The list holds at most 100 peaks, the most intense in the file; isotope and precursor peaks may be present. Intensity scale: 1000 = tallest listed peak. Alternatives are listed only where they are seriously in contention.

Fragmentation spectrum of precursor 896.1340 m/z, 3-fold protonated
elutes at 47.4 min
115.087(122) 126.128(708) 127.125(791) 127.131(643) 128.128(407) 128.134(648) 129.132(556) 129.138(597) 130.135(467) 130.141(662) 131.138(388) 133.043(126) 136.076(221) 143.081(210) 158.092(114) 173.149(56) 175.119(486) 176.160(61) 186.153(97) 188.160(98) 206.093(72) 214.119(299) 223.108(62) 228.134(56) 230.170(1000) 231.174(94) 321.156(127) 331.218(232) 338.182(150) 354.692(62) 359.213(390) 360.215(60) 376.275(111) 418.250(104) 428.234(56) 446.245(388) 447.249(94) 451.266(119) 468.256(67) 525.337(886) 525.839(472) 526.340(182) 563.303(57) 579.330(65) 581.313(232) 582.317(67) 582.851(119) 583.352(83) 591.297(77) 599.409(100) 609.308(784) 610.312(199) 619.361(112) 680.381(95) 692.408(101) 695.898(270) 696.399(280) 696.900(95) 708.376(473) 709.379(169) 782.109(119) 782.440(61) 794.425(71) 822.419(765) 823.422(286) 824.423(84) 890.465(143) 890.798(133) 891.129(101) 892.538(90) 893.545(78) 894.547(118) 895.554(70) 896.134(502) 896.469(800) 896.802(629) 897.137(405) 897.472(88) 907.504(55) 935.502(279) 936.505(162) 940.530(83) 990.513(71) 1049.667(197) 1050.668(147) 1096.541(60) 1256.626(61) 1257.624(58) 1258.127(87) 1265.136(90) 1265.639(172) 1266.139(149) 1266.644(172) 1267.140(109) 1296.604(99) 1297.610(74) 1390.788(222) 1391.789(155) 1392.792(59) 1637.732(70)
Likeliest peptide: (tmt)-ESYVNLC(cam)SNPEDK(tmt)LQIYR, confident
Modifications: a TMT 6/10/11-plex tag on the N-terminus, carbamidomethylation on C7 and a TMT 6/10/11-plex tag on K13 | Cleavages seen: 14 of 17 | From protein: Cullin-5 (Cul5, Q9D5V5) | Residues: 182-199 | Neutral mass: 2685.380 Da | Order taken from the database: C7-N9, P10-E11
Assigned peaks: 175.12 -> y1 +R | 338.18 -> y2 +Y | 451.27 -> y3 +I | 579.33 -> y4 +Q | 692.41 -> y5 +L | 1049.67 -> y6 +K(tmt) | 525.34 -> y6++ | 582.85 -> y7++ +D | 1390.79 -> y9 +PE | 695.90 -> y9++ | 359.21 -> b1 +(tmt)-E | 446.25 -> b2 +S | 609.31 -> b3 +Y | 708.38 -> b4 +V | 822.42 -> b5 +N | 935.50 -> b6 +L | 1296.60 -> b9 +C(cam)SN | 1637.73 -> b12 +PED | 158.09 -> y1-NH3 | 321.16 -> y2-NH3 | 428.23 -> b2-H2O | 591.30 -> b3-H2O | 331.22 -> a1 | 418.25 -> a2 | 581.31 -> a3 | 680.38 -> a4 | 794.43 -> a5 | 907.50 -> a6 | 890.47 -> prec-NH3+++ | 896.13 -> prec+++ | 214.12 -> int VN | 228.13 -> int NL | 599.41 -> int K(tmt)LQ | 940.53 -> int PEDK(tmt)LQ | 133.04 -> imm(C(cam)) | 136.08 -> imm(Y) | 230.17 -> intact tag | 126.13 -> reporter ion | 127.13 -> reporter ion | 127.13 -> reporter ion | 128.13 -> reporter ion | 128.13 -> reporter ion | 129.13 -> reporter ion | 129.14 -> reporter ion | 130.14 -> reporter ion | 130.14 -> reporter ion | 131.14 -> reporter ion | 231.17 -> intact tag 13C | 360.22 -> b1 13C | 447.25 -> b2 13C | 525.84 -> y6++ 13C | 526.34 -> y6++ 13C2 | 582.32 -> a3 13C | 583.35 -> y7++ 13C | 610.31 -> b3 13C | 696.40 -> y9++ 13C | 696.90 -> y9++ 13C2 | 709.38 -> b4 13C | 823.42 -> b5 13C | 824.42 -> b5 13C2 | 890.80 -> prec-NH3+++ 13C | 891.13 -> prec-NH3+++ 13C2 | 896.47 -> prec+++ 13C | 896.80 -> prec+++ 13C2 | 897.14 -> prec+++ 13C3 | 936.51 -> b6 13C | 1050.67 -> y6 13C | 1297.61 -> b9 13C | 1391.79 -> y9 13C | 1392.79 -> y9 13C2

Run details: The sample was obtained from Mus musculus. Sample details: strain: C57BL/6 background; material: tibialis anterior muscle; health: mixed: healthy and Duchenne muscular dystrophy models; multiplexed genotypes: wild type, mdx, mdx52 (3 mice each); fraction: IEF fraction 56. Proteolytic enzyme: trypsin. The peptide ions were fragmented by HCD; the mass spectrometer was Q Exactive.